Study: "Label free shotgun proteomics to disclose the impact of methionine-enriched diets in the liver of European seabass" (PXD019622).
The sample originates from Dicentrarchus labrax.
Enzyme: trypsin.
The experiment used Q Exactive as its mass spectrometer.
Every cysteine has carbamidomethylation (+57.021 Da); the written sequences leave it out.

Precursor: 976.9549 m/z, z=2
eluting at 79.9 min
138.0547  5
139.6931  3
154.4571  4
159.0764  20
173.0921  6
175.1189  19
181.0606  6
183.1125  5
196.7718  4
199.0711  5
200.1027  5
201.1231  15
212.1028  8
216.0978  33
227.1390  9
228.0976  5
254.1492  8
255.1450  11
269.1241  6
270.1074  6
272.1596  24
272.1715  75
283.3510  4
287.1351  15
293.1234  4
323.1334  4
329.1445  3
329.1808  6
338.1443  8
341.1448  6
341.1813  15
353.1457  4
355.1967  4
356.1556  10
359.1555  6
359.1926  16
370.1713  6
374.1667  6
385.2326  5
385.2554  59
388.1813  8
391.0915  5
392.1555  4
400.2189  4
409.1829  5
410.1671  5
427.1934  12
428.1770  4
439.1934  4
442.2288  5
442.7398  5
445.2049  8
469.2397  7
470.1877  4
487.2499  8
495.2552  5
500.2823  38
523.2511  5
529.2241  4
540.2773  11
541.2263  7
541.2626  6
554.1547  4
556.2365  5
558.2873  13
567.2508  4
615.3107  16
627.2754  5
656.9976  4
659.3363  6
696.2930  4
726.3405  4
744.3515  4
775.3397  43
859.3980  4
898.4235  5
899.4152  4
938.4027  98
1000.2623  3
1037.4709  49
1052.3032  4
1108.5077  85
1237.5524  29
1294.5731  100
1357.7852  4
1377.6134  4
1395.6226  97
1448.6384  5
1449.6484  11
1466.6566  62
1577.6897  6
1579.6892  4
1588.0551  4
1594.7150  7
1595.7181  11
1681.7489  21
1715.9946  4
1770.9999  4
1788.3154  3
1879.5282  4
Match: SAISQATGEAVYCDDIPR, 99%
Modified residues: only the fixed ones
Formula: C81H129N23O31S
Calculated monoisotopic mass: 1951.8946 Da
Observed mass: 1951.895 Da
Order not fixed by the main ion series: S1-A2
Peak identities:
b2+: 159.0764
int. AT: 173.0921
y1+: 175.1189
int. IS-H2O: 183.1125
int. QA: 200.1027
int. IS: 201.1231
int. SQ: 216.0978
b3-H2O+: 254.1492
y2-NH3+: 255.1450
int. SQA-H2O: 269.1241
b3+: 272.1596
y2+: 272.1715
int. SQA: 287.1351
int. ISQ: 329.1808
b4-H2O+: 341.1813
int. ATGE: 359.1555
b4+: 359.1926
y3+: 385.2554
int. SQAT: 388.1813
int. CDD: 391.0915
int. AISQ: 400.2189
b5-H2O+: 469.2397
b5+: 487.2499
y4+: 500.2823
b6-H2O+: 540.2773
b6-NH3+: 541.2626
int. YCDD: 554.1547
b6+: 558.2873
y5+: 615.3107
b7+: 659.3363
y6+: 775.3397
b10-H2O+: 898.4235
b10-NH3+: 899.4152
y7+: 938.4027
y8+: 1037.4709
y9+: 1108.5077
y10+: 1237.5524
y11+: 1294.5731
y12-H2O+: 1377.6134
y12+: 1395.6226
y13-H2O+: 1448.6384
y13+: 1466.6566
y14-NH3+: 1577.6897
y14+: 1594.7150
y14+ M+1: 1595.7181
b16+: 1681.7489